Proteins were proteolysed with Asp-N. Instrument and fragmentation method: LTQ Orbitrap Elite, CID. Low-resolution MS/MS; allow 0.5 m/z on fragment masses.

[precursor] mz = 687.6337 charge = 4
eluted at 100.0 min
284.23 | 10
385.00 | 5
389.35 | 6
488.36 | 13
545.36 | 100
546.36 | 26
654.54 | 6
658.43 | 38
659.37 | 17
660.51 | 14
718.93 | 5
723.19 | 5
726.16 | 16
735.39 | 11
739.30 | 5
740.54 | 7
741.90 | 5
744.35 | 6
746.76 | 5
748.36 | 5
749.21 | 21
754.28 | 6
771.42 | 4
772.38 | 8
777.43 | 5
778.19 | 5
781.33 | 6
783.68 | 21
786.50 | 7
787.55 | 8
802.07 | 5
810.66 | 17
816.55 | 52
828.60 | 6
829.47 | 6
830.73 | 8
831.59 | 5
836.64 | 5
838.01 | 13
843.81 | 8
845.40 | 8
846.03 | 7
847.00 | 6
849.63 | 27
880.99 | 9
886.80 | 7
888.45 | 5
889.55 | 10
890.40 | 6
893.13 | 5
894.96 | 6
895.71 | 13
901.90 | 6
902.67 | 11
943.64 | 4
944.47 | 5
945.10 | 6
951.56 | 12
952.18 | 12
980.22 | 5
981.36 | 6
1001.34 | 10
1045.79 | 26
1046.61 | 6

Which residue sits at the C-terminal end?
Arginine, written R.

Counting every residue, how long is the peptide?
The peptide has 25 residues.

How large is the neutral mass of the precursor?
2746.506 Da [(m/z − 1.00728) × 4].

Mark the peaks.
m/z 389.35: y3 +TLR
m/z 488.36: y4 +V
m/z 545.36: y5 +G
m/z 658.43: y6 +I
m/z 786.50: y7 +Q
m/z 816.55: y22^3
m/z 771.42: b7
m/z 846.03: b15^2
m/z 889.55: b16^2 +S
m/z 735.39: b20^3
m/z 284.23: b3-H2O
m/z 1045.79: y19^2 or b19^2
m/z 546.36: y5 13C
m/z 659.37: y6 13C

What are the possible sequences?
DSVVEQILKFSKKGMSPSQIGVTLR, probability 99%

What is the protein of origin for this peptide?
Small ribosomal subunit protein uS15 (rps13, P28189), residues 31 to 55.